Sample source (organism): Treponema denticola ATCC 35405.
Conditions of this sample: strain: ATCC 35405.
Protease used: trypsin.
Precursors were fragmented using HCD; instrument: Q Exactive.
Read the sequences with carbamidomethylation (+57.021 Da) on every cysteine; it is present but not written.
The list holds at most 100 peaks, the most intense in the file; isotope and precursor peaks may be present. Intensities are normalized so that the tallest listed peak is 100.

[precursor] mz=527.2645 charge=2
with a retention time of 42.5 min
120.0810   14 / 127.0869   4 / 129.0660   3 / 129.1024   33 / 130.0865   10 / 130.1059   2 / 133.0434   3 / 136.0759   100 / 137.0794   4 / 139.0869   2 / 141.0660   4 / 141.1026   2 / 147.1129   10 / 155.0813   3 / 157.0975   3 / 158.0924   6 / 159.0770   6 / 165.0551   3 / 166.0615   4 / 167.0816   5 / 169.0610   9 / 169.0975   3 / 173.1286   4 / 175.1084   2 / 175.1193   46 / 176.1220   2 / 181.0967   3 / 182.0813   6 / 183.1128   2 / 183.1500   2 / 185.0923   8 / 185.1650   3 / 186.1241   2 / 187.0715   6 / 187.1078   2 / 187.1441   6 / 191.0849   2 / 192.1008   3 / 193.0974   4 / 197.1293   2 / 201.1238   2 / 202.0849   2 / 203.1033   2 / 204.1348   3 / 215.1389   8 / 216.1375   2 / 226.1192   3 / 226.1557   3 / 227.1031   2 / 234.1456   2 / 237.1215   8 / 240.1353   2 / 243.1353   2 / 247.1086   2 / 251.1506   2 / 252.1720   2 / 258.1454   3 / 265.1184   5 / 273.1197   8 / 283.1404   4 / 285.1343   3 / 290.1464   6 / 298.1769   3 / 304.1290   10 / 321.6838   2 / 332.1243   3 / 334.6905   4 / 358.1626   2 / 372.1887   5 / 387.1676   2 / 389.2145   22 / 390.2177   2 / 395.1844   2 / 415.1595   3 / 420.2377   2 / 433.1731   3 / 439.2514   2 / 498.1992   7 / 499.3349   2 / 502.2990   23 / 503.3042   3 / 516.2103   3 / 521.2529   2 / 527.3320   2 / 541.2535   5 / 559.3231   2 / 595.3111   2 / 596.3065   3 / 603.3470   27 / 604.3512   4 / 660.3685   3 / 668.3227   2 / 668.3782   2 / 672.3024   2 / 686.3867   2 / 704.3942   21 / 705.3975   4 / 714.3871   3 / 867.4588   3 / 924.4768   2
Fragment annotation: 136.0759 is imm. Y, 175.1193 is y1+, 603.3470 is y5+, 502.2990 is y4+, 389.2145 is y3+, 704.3942 is y6+, 169.0610 is b2-H2O+, 185.0923 is internal-TT-H2O, 273.1197 is y2-NH3+, 237.1215 is internal-YT-CO, 215.1389 is internal-TI, 290.1464 is y2+, 187.0715 is b2+, 158.0924 is y1-NH3+, 187.1441 is internal-TI-CO, 159.0770 is a2+, 372.1887 is y3-NH3+, 265.1184 is internal-YT, 705.3975 is y6+ 13C, 137.0794 is imm. Y 13C, 604.3512 is y5+ 13C, 867.4588 is y7+, 503.3042 is y4+ 13C, 332.1243 is b3-H2O+, 433.1731 is b4-H2O+, 924.4768 is y8+, 203.1033 is internal-TT, 247.1086 is internal-YT-H2O, 176.1220 is y1+ 13C, 686.3867 is y6-H2O+, 197.1293 is internal-TI-H2O, 390.2177 is y3+ 13C, 175.1084 is internal-TT-CO
Candidates:
- EGYTTIVDR | secure
PTMs: none | Formula: C45H72N12O17 | Monoisotopic mass: 1052.5138 Da | Precursor error: +0.6 ppm | Explained intensity: 59% | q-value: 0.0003 | Precursor neutral mass: 1052.514 Da | Stretches of unproven order: none